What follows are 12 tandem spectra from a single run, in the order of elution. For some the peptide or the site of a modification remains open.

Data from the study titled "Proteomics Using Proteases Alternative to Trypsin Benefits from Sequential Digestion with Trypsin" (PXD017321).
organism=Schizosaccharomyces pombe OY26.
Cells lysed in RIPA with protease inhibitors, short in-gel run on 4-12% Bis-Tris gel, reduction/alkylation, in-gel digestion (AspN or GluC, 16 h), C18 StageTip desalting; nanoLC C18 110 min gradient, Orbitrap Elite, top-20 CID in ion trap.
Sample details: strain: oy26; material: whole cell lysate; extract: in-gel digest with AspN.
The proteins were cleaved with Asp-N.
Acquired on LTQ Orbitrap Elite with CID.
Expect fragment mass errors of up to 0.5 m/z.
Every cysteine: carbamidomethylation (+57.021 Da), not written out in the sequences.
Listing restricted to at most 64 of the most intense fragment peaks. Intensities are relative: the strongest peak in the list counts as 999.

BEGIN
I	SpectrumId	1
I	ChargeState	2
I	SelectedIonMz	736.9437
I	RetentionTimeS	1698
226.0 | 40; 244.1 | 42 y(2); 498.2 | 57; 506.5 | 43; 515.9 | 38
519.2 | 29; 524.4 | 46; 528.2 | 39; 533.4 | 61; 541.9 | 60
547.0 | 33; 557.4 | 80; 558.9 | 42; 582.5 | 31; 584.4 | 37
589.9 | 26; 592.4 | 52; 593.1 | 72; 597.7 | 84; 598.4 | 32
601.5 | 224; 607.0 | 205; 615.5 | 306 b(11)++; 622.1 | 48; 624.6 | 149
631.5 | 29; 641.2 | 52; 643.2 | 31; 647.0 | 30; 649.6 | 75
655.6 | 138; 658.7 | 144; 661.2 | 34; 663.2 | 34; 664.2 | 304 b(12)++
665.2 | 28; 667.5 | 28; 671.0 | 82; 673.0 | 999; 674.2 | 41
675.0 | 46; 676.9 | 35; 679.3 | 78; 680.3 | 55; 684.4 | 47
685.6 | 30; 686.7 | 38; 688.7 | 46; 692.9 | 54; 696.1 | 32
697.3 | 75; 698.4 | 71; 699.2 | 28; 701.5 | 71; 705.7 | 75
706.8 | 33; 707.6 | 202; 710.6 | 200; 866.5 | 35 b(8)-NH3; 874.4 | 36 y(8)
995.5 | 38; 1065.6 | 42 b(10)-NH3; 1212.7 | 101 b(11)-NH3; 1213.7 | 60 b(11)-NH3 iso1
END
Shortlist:
1. ASRQRGKVKAFPK (0.99)

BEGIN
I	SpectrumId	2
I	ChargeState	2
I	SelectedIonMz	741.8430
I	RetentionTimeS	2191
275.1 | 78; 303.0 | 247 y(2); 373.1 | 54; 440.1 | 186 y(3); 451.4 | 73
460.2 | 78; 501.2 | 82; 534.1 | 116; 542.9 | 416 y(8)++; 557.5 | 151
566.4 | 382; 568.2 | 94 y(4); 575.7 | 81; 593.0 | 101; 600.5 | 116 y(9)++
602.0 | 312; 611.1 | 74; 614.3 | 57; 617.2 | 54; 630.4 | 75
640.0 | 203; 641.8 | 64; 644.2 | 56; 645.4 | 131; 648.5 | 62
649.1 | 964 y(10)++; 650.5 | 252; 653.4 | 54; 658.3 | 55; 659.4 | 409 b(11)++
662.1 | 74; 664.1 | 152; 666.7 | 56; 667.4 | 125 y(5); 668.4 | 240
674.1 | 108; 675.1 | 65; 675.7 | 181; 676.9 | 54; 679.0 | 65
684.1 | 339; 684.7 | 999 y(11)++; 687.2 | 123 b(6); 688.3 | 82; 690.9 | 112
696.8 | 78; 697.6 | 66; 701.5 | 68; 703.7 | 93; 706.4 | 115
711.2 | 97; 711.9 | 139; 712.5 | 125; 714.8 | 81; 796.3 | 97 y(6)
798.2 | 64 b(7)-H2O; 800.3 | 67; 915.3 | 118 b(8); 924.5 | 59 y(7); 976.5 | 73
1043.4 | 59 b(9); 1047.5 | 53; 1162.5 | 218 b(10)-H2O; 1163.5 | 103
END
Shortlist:
1. DAPDCKEVKHHF (0.99)

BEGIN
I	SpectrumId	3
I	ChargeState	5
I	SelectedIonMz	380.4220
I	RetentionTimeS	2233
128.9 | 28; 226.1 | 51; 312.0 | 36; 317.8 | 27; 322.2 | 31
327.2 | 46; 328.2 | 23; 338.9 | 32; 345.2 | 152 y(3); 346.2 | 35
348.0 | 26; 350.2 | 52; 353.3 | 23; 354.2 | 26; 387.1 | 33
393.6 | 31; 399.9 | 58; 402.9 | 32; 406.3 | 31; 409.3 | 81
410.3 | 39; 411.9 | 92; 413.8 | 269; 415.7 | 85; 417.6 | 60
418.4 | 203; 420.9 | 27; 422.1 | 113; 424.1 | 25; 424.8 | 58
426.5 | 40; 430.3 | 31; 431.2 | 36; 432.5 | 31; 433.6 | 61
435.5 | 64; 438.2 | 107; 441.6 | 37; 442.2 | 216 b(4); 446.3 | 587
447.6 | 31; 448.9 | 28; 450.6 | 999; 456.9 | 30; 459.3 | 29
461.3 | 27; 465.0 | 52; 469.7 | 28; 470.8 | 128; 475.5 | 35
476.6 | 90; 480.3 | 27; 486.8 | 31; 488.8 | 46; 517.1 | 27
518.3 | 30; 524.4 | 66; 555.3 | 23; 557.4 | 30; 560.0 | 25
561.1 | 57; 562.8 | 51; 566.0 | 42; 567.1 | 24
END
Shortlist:
1. VNNNGKISSKKGVNLPKT (0.99)

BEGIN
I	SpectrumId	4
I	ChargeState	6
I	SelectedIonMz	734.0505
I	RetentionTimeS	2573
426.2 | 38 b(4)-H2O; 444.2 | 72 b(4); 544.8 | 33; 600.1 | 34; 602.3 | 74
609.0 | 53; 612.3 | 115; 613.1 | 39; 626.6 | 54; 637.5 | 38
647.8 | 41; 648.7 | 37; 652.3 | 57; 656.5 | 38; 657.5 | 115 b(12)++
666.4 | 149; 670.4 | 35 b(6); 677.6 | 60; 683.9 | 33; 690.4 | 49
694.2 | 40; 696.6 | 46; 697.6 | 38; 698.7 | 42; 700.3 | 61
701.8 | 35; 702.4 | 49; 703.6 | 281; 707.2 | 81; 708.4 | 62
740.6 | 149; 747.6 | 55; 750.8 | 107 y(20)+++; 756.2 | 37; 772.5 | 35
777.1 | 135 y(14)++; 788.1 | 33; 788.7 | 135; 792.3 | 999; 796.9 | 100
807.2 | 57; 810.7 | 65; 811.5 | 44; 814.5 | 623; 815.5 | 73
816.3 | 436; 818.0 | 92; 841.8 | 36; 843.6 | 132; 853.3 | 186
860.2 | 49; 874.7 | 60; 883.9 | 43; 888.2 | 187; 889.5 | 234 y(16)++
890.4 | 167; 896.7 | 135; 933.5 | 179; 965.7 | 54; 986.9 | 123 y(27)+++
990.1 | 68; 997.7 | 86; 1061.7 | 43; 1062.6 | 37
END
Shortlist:
1. DAKEPEFSSPKPKPAKSEPVKQSKPKATETARPSSFSRNE as its M+1 isotope (0.80)

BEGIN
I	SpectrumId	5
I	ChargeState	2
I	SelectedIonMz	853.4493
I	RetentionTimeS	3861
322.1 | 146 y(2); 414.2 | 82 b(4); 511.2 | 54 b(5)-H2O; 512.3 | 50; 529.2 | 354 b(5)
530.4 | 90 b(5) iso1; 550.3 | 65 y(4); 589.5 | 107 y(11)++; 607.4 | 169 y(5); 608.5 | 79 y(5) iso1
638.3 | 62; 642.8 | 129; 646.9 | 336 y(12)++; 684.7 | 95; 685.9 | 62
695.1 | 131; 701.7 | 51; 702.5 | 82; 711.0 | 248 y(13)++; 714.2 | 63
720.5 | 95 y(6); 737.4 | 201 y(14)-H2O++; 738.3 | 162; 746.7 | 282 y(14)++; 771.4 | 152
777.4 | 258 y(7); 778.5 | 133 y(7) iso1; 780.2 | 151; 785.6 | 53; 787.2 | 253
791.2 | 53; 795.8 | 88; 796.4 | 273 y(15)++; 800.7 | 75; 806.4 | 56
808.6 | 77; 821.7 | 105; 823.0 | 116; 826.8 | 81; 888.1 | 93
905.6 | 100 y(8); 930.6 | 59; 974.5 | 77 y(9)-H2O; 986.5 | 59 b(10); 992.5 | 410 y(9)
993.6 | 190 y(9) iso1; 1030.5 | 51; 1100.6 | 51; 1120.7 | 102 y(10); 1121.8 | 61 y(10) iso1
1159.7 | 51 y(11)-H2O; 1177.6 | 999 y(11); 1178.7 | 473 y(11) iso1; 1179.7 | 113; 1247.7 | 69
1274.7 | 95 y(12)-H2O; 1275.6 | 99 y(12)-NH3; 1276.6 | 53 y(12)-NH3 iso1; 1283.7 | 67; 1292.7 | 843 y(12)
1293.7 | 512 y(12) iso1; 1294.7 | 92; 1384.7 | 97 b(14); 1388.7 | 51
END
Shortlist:
1. DVAKN[Deamidated]GKSQGLGLDRF (0.99)

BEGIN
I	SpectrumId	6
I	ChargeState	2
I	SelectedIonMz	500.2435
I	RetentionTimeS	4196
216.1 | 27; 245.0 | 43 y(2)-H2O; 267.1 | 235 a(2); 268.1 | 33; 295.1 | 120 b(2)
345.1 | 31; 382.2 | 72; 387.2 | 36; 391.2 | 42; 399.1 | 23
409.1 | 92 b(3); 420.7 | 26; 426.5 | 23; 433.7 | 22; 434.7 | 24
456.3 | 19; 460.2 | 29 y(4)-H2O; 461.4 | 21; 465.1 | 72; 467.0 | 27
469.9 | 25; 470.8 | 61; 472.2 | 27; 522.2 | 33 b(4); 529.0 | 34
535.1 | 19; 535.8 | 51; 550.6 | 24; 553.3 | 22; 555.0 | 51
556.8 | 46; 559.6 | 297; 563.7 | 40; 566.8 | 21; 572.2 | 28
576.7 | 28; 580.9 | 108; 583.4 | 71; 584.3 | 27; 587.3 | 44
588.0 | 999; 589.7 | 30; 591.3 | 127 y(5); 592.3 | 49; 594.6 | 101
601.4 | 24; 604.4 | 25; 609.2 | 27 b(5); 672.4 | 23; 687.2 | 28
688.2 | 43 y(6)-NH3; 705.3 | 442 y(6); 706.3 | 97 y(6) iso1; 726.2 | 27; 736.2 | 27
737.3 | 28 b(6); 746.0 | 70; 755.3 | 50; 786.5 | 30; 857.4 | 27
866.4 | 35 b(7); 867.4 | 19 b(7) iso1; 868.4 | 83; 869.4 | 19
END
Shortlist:
1. FFNLSKED (0.99)

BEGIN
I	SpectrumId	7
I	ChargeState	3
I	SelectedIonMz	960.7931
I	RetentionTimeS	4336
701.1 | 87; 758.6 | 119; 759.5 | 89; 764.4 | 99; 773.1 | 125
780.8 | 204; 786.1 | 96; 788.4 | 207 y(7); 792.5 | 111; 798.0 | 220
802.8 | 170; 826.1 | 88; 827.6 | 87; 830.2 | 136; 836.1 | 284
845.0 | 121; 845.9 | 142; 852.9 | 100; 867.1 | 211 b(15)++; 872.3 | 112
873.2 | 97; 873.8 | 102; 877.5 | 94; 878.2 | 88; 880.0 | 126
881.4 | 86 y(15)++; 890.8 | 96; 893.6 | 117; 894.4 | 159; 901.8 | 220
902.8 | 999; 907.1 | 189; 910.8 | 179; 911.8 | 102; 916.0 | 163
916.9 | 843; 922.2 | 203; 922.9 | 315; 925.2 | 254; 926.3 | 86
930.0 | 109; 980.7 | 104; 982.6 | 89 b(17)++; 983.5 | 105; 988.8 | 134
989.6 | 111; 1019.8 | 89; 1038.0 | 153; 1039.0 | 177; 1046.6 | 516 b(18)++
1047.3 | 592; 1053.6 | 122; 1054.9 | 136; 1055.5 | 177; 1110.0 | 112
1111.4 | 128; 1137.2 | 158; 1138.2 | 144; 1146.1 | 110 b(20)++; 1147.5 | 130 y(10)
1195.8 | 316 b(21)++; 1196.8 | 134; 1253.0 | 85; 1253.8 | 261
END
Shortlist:
1. DKPRGFGFVNYANHECAQKAVDELN as its M+1 isotope (0.90)

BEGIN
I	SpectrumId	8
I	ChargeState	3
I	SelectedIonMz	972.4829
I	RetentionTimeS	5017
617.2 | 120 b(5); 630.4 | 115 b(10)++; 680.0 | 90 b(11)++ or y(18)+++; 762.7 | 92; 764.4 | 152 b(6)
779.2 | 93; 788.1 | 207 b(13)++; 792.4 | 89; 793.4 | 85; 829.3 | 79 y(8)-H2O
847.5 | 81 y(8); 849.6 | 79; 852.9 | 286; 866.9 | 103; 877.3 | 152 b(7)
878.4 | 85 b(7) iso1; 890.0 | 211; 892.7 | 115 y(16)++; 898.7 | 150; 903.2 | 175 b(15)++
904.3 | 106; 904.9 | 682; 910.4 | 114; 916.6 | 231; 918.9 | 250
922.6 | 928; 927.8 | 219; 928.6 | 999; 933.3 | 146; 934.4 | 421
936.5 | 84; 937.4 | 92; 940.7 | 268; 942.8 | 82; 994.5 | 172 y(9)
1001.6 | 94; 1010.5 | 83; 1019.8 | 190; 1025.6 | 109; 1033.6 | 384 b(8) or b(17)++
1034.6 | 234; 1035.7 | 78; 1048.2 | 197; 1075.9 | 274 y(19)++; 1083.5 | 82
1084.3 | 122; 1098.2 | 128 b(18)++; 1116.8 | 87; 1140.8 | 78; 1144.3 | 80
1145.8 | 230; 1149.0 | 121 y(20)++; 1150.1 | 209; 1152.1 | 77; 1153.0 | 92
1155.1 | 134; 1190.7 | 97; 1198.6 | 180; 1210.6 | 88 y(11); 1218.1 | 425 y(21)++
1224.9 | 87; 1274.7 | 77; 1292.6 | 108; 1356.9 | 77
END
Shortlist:
1. DSNYHFLRPEVSEETDFKLSSTKAL as its M+2 isotope (0.98)

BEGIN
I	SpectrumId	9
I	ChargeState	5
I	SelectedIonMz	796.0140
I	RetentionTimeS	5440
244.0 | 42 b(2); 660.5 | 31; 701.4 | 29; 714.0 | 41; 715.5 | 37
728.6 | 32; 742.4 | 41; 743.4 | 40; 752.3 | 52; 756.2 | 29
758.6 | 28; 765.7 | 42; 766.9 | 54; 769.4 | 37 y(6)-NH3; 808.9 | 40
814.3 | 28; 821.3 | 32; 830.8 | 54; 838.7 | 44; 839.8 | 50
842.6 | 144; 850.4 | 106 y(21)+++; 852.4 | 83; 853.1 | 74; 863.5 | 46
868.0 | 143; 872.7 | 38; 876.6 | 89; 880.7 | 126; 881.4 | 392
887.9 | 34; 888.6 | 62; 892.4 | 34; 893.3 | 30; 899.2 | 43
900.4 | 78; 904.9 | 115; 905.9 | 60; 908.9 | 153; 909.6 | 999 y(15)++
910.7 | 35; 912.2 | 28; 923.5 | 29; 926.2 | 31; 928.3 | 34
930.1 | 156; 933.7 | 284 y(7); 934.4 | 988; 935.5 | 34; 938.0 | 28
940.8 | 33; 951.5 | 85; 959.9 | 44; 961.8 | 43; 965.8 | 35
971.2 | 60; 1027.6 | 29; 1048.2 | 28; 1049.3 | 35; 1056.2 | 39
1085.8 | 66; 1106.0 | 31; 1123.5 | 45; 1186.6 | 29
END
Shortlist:
1. DQVLNSTNVKTNLSFYGFEQKKNTPSTFRHIITF as its M+1 isotope (0.85)

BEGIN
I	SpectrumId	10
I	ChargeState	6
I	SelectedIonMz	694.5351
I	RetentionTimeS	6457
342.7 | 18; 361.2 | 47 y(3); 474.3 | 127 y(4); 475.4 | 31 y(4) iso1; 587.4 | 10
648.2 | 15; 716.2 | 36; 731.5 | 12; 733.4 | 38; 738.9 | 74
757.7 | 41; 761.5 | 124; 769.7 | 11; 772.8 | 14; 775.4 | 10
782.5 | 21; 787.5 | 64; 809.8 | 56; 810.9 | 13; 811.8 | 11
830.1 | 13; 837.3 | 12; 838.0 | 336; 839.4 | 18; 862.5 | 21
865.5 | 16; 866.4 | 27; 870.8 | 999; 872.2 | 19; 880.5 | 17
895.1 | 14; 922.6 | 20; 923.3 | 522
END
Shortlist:
1. DDMNLKPELLRGIYAYGFERPSAIQQRAIMPILGER as its M+1 isotope (0.60)

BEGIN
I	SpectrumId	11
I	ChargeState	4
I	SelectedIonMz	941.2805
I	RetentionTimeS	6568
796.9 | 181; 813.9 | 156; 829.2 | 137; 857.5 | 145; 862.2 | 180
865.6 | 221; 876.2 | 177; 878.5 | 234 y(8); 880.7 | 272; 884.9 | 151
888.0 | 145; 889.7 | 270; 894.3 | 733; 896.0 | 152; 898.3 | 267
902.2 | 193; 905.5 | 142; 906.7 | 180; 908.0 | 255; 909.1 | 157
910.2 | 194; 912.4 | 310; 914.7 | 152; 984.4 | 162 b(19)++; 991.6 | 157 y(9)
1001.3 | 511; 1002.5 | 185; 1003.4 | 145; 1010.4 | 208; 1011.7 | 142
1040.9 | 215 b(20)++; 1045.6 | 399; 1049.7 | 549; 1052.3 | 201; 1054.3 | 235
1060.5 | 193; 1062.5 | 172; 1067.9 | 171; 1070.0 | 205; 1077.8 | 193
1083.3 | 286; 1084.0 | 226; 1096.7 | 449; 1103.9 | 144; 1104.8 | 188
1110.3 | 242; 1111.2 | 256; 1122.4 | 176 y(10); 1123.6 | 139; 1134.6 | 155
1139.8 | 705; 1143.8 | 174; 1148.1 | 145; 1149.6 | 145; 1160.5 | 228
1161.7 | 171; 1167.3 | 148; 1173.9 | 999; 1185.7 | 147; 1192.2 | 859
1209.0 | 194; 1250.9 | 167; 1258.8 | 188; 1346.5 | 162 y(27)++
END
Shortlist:
1. DKTGLLELAKALTSKGVKLLGSGGTAKMIRESGMEVA as its M+2 isotope (0.70)

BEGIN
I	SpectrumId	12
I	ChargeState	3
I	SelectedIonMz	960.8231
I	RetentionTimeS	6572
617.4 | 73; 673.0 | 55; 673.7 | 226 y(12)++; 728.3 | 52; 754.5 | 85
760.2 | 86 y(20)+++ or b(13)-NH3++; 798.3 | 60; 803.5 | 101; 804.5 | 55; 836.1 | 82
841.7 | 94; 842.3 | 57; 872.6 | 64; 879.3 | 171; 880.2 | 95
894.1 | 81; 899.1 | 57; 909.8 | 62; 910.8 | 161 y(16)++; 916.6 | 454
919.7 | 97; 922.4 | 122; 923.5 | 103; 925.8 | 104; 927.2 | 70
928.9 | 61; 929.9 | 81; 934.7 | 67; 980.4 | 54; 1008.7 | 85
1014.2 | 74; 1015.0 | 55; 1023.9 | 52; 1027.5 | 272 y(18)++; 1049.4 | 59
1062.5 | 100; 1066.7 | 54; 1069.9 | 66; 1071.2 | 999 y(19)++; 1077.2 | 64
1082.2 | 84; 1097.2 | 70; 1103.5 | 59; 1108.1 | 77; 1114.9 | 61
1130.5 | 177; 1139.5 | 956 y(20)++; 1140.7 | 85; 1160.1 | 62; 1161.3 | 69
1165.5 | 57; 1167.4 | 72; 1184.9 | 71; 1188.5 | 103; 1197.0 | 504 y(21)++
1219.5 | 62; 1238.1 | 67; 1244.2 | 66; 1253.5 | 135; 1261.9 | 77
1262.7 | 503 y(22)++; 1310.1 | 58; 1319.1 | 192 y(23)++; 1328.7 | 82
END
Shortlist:
1. DQIMDHSFSFN[Deamidated]VIPPRYRLSGLSSL (0.85)